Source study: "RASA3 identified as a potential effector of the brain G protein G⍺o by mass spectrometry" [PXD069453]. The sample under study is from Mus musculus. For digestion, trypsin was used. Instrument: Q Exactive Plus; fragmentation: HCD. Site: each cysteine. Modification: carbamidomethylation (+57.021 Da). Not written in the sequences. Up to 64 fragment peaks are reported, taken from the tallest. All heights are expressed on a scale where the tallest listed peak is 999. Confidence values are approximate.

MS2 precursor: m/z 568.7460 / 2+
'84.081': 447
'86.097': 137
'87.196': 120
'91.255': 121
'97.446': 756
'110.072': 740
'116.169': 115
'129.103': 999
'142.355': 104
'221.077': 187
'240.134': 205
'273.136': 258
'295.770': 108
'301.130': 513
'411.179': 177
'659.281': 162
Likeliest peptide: HYQTEEKSD
Reliability: 90%
Mods: none; Mass error: -0.6 ppm; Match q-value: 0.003; Source protein: General transcription factor IIF subunit 2 (Gtf2f2, Q8R0A0); Protein positions: 241-249; Taxon: Mus musculus; Order not fixed by the main ion series: H1-Y2, Q3-E5, E6-K7, S8-D9
Peak assignments: imm. K-NH3 = 84.081 | imm. H = 110.072 | y2 = 221.077 | a2 = 273.136 | b2 = 301.130 | b3-H2O = 411.179 | b5 = 659.281